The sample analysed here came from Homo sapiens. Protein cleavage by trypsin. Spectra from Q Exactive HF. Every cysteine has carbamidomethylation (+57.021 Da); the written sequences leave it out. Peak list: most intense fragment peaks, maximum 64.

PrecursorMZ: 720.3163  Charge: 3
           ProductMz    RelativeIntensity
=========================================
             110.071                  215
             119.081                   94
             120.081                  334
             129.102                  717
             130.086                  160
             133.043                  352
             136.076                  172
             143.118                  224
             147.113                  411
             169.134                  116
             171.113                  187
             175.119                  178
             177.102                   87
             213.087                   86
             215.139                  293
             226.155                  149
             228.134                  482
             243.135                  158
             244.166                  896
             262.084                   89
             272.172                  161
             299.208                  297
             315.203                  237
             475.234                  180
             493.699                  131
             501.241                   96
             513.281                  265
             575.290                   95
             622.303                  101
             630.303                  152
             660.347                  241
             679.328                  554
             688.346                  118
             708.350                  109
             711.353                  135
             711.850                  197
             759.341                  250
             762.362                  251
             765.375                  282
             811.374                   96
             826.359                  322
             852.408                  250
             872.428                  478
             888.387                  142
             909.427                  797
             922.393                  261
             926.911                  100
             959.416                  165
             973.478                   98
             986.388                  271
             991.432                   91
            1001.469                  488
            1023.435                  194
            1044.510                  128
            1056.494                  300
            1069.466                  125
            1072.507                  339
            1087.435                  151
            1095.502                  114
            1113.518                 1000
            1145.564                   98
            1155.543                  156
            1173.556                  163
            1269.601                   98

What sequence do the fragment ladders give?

The precursor, m/z 720.3163 with charge state 3+, has neutral mass 2157.927 Da.

Reading the y ions from the C-terminus, with water plus a proton (19.018) as the start:
y1 147.113: +128.095 = K
y2 244.166: +97.053 = P
y3 315.203: +71.037 = A
y4 475.234: +160.031 = C(+57.02)
y5 622.303: +147.069 = F
y6 679.328: +57.025 = G
y7 826.359: +147.031 = M(+15.99)
y8 986.388: +160.029 = C(+57.02)
y9 1087.435: +101.047 = T
Spacing between the final y ion and MH+: 1071.50 = residues left unassigned

The b series goes from the N-terminus, and its starting value is a proton (1.007):
b2 243.135: +242.128 = a gap consistent with E + L/I, or K + N
b4 513.281: +270.146 = a gap consistent with N + R
b5 660.347: +147.066 = F
b7 872.428: +212.081 = a gap consistent with D + P
b8 1001.469: +129.041 = E
b9 1072.507: +71.038 = A
b10 1173.556: +101.049 = T

Partial sequence: [gap 242.128][gap 270.146]F[gap 212.081]EATCM(ox)GFCAPK.

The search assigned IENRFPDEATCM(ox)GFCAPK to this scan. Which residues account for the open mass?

Gap 242.128 -> IE (242.127)
Gap 270.146 -> NR (270.144)
Gap 212.081 -> PD (212.080)
The whole peptide comes to 2157.928 Da, against 2157.927 measured.

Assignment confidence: 0.99
Interpreted peaks: 147.113 y1 | 244.166 y2 | 315.203 y3 | 475.234 y4 | 622.303 y5 | 679.328 y6 | 826.359 y7 | 986.388 y8 | 493.699 y8++ | 1087.435 y9 | 1023.435 y17++ | 243.135 b2 | 513.281 b4 | 660.347 b5 | 872.428 b7 | 1001.469 b8 | 501.241 b8++ | 1072.507 b9 | 1173.556 b10 | 129.102 y1-H2O | 130.086 y1-NH3 | 226.155 y2-H2O | 762.362 y7-CH4SO | 922.393 y8-CH4SO | 991.432 y17-CH4SO++ | 1155.543 b10-H2O | 215.139 a2 | 973.478 a8 | 1044.510 a9 | 1145.564 a10 | 213.087 int(PD) | 262.084 int(TC) | 120.081 Imm-F | 133.043 Imm-C(cam)